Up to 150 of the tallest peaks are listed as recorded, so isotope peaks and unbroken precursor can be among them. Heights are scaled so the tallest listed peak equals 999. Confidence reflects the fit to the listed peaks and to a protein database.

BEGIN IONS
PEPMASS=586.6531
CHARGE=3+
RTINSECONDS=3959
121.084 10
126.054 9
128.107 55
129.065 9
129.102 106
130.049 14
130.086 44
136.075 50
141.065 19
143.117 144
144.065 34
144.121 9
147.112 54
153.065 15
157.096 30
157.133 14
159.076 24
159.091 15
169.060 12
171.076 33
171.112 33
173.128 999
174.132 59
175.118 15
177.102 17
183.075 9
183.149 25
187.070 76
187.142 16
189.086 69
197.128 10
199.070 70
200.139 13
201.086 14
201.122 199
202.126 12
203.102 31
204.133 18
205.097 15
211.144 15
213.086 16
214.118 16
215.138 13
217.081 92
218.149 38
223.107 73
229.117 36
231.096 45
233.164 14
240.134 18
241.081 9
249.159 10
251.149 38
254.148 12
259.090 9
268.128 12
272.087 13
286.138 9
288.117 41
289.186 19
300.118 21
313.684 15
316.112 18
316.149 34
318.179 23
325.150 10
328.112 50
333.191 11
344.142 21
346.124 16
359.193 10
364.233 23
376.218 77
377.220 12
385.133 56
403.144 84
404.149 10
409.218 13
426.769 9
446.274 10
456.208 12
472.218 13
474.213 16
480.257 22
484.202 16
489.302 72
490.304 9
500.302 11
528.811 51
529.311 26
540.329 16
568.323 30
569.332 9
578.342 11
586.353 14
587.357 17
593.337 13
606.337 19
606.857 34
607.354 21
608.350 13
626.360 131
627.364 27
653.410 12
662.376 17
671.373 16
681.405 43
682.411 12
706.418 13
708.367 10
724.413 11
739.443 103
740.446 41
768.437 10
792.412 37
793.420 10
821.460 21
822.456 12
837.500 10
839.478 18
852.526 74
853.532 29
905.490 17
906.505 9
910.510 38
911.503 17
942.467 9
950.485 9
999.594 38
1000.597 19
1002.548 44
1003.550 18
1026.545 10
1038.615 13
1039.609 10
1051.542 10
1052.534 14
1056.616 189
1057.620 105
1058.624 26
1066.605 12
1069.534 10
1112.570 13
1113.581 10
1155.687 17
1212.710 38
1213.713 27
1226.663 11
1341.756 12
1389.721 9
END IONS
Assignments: y1-H2O (129.102); y1-NH3 (130.086); internal-SA-H2O (141.065); y1 (147.112); internal-GV (157.096); internal-SA (159.076); internal-EG-H2O (169.060); a2 (173.128); a2 M+1 (174.132); internal-GF-CO (177.102); internal-EG (187.070); internal-DT-CO (189.086); internal-DT-H2O (199.070); y2-H2O (200.139); b2 (201.122); b2 M+1 (202.126); internal-TE-CO (203.102); internal-GF (205.097); internal-TE-H2O (213.086); internal-GVG (214.118); internal-DT (217.081); y2 (218.149); internal-ID (229.117); internal-TE (231.096); internal-LH (251.149); internal-EGV-H2O (268.128); internal-EGV (286.138); internal-TEG (288.117); y3 (289.186); y6++ (313.684); b3 (316.149); internal-GFL (318.179); internal-DTE-H2O (328.112); internal-DTE (346.124); y4-NH3 (359.193); internal-LLH (364.233); y4 (376.218); y4 M+1 (377.220); internal-DTEG (403.144); internal-DTEG M+1 (404.149); internal-HLSA (409.218); y8++ (426.769); y5 (489.302); y5 M+1 (490.304); y9++ (500.302); y10++ (528.811); y10++ M+1 (529.311); y11++ (578.342); y12++ (606.857); y12++ M+1 (607.354); y6 (626.360); y6 M+1 (627.364); y13-H2O++ (662.376); y13++ (671.373); y7 (739.443); y7 M+1 (740.446); y8 (852.526); y8 M+1 (853.532); y9 (999.594); y9 M+1 (1000.597); y10-H2O (1038.615); y10-H2O M+1 (1039.609); y10 (1056.616); y10 M+1 (1057.620); y10 M+2 (1058.624); y11 (1155.687); y12 (1212.710); y12 M+1 (1213.713); y13 (1341.756)
Call: SIDTEGVGFLLHLSAAK
Match probability: 99%
Modified residues: none
Monoisotopic mass: 1756.9359 Da
Cleavages seen: 15 of 16
Protein match: pyruvate, phosphate dikinase (PTTT1_LOCUS15500, A0A8J9X186)
Location: 701-717
Order not shown by the fragments: S1-I2

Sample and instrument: organism=Phaeodactylum tricornutum. Conditions of this sample: material: cells. Proteins were subjected to digestion with trypsin. Acquisition was done on Q Exactive Plus.